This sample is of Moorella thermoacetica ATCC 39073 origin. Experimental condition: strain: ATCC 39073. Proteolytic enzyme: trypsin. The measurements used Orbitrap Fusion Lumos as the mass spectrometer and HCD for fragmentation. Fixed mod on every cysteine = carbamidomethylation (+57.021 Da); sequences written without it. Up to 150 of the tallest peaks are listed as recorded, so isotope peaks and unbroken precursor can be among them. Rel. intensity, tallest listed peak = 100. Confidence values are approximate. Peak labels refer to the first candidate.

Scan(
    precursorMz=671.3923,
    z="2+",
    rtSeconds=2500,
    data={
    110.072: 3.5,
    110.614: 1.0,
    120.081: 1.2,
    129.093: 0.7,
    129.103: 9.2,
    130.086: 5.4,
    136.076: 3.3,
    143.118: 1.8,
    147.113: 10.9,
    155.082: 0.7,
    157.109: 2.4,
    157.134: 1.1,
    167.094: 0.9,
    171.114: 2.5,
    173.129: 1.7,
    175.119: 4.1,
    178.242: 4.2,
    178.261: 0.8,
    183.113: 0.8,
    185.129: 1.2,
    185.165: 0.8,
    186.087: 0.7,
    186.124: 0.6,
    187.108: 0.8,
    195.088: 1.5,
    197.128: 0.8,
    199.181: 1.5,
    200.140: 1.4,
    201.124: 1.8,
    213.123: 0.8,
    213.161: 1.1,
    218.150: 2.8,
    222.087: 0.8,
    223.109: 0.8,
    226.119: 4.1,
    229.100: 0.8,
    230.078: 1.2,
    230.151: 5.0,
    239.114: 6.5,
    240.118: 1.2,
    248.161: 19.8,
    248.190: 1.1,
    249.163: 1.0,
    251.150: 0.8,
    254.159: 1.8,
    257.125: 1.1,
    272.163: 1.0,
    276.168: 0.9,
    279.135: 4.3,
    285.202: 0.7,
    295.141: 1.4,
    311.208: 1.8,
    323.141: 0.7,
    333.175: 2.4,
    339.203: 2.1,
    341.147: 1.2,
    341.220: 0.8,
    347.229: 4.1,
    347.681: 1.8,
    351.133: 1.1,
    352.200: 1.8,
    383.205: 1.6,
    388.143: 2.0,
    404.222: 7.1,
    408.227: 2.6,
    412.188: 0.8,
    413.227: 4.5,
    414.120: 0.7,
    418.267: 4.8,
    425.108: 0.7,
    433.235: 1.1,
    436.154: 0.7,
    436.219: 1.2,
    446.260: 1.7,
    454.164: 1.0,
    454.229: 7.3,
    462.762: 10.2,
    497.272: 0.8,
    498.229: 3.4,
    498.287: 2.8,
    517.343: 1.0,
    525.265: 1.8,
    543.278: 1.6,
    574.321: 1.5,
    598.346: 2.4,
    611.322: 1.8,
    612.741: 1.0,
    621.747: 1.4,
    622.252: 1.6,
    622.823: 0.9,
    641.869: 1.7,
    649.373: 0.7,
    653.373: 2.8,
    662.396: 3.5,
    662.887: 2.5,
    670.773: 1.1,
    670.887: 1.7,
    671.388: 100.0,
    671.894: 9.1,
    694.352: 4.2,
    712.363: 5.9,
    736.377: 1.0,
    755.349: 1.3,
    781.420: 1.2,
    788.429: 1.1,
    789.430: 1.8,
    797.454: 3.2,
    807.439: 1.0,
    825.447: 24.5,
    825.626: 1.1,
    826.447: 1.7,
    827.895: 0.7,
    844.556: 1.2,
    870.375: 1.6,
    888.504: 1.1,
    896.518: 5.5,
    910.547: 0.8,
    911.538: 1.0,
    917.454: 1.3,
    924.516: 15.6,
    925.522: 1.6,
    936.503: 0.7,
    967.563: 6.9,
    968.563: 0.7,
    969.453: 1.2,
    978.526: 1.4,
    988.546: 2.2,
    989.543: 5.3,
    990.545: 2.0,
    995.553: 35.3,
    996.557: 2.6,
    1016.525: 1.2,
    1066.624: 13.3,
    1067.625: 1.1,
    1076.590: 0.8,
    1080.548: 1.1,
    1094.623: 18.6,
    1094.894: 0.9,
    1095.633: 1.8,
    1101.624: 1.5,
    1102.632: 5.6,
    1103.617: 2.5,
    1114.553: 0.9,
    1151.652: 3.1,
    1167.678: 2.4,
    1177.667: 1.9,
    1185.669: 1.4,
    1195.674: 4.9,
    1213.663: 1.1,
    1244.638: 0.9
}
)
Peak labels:
| m/z | ion |
|---|---|
| 147.113 | y1 |
| 248.161 | y2 |
| 347.229 | y3 |
| 418.267 | y4 |
| 844.556 | y8 |
| 1185.669 | y11 |
| 254.159 | b2 |
| 383.205 | b3 |
| 498.229 | b4 |
| 611.322 | b5 |
| 712.363 | b6 |
| 825.447 | b7 |
| 413.227 | b7^2 |
| 924.516 | b8 |
| 462.762 | b8^2 |
| 995.553 | b9 |
| 1094.623 | b10 |
| 1195.674 | b11 |
| 129.103 | y1-18 |
| 130.086 | y1-17 |
| 230.151 | y2-18 |
| 694.352 | b6-18 |
| 347.681 | b6-18^2 |
| 807.439 | b7-18 |
| 404.222 | b7-18^2 |
| 978.526 | b9-17 |
| 1177.667 | b11-18 |
| 797.454 | a7 |
| 896.518 | a8 |
| 967.563 | a9 |
| 1066.624 | a10 |
| 1167.678 | a11 |
| 671.388 | p^2 |
| 143.118 | int(VA-28) |
| 171.114 | int(VA) |
| 173.129 | int(VT-28) |
| 183.113 | int(VT-18) |
| 185.165 | int(LV-28) |
| 201.124 | int(VT) |
| 213.161 | int(LV) |
| 272.163 | int(AVT) |
| 249.163 | y2+i |
| 671.894 | p^2+i |
| 826.447 | b7+i |
| 925.522 | b8+i |
| 968.563 | a9+i |
| 996.557 | b9+i |
| 1067.625 | a10+i |
| 1095.633 | b10+i |
Candidate sequences: {"RPEDITLVAVTK": 0.99}
Theoretical neutral mass: 1340.7664 Da
Intensity explained: 69%
Backbone bonds with an ion: 11 of 11
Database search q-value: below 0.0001
Measured neutral mass: 1340.770 Da